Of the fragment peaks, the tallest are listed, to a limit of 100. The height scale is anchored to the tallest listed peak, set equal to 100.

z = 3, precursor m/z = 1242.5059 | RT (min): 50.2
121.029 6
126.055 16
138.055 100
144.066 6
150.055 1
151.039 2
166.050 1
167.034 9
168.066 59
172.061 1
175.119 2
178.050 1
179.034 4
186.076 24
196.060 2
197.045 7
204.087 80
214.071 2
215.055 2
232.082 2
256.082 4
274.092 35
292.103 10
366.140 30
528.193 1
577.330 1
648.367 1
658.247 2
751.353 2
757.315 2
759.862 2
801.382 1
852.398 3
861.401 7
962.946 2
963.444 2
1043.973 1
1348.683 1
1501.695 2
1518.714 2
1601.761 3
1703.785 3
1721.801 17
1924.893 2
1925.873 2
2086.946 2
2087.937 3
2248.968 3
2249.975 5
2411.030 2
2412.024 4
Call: EEDFHVN(HexNAc4Hex5NeuAc2)ATTTVR isolated at M+2 (90%)
Chemical formula: C148H235N25O85 | Intensity explained: 84% | Backbone bonds with an ion: 5 of 12 | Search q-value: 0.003 | Order not fixed by the main ion series: E1-H5, T9-V12
Assignments: {"y1": 175.12, "y5": 577.33, "y6": 648.37, "b5": 658.25, "b6": 757.32, "HexNAc fragment oxonium": 138.06, "HexNAc fragment oxonium": 144.07, "HexNAc-2H2O oxonium": 168.07, "HexNAc-H2O oxonium": 186.08, "HexNAc oxonium": 204.09, "NeuAc-H2O oxonium": 274.09, "NeuAc oxonium": 292.10, "HexHexNAc oxonium": 366.14, "Hex2HexNAc oxonium": 528.19, "Y0++": 759.86, "Y1++": 861.40, "Y2++": 962.95, "Y3++": 1043.97, "Y0": 1518.71, "Y1": 1721.80, "Y2": 1924.89, "Y3": 2086.95, "Y4": 2248.97, "Y5": 2411.03, "Y2++ M+1": 963.44, "Y3 M+1": 2087.94, "Y4 M+1": 2249.98, "Y5 M+1": 2412.02}

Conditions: The protein sample was treated with trypsin for digestion. Measured on Q Exactive (HCD).